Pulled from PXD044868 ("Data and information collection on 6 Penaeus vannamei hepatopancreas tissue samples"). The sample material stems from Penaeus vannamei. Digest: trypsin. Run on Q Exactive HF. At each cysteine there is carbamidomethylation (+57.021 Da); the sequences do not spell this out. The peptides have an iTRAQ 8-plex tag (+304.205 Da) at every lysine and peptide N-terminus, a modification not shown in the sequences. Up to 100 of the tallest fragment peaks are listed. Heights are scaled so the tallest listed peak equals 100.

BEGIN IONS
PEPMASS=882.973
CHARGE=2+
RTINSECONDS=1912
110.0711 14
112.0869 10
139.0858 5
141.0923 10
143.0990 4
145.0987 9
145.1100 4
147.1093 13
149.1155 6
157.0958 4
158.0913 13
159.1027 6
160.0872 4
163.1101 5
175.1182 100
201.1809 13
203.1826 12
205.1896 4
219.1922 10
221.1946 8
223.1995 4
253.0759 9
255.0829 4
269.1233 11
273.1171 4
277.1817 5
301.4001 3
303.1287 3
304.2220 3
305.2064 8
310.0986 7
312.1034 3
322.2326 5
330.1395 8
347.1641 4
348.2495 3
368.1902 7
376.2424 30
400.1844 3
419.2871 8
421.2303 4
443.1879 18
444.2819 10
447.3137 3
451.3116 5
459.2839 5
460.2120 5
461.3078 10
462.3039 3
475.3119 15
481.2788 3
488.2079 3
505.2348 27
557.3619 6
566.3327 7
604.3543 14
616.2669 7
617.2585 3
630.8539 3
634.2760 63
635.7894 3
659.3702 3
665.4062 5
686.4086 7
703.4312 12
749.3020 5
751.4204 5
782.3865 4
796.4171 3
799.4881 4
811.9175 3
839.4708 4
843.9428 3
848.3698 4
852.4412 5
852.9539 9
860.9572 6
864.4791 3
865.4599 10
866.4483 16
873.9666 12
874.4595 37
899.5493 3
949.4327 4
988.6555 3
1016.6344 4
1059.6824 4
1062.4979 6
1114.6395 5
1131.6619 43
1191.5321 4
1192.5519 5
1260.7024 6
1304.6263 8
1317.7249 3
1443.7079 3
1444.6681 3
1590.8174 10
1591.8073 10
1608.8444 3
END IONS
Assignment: RLELTVDEGTGDR
Certainty: very strong
Monoisotopic mass: 1763.9320 Da
Matched intensity: 51%
Bonds covered: 10 of 12
Protein: Putative integrin alpha-PS4-like isoform X1 (C7M84_016967, A0A3R7M202)
Residues: 2-14
Precursor neutral mass: 1763.931 Da
Residues the ladder does not order: L4-T5, G11-D12
Interpreted peaks: 112.0869 R-NH3 immonium, 158.0913 y1-NH3, 175.1182 y1, 273.1171 y2-NH3, 330.1395 y3-NH3, 347.1641 y3, 461.3078 b1, 488.2079 y5-NH3, 505.2348 y5, 557.3619 b2-NH3, 566.3327 b7²⁺, 616.2669 y6-H2O, 630.8539 b8²⁺, 634.2760 y6, 659.3702 b9²⁺, 686.4086 b3-NH3, 703.4312 b3, 749.3020 y7, 799.4881 b4-NH3, 848.3698 y8, 873.9666 precursor-H2O²⁺, 874.4595 precursor-NH3²⁺, 899.5493 b5-H2O, 1016.6344 b6, 1062.4979 y10, 1114.6395 b7-NH3, 1131.6619 b7, 1191.5321 y11, 1260.7024 b8, 1304.6263 y12, 1317.7249 b9, 1590.8174 b12, 1591.8073 b12 iso1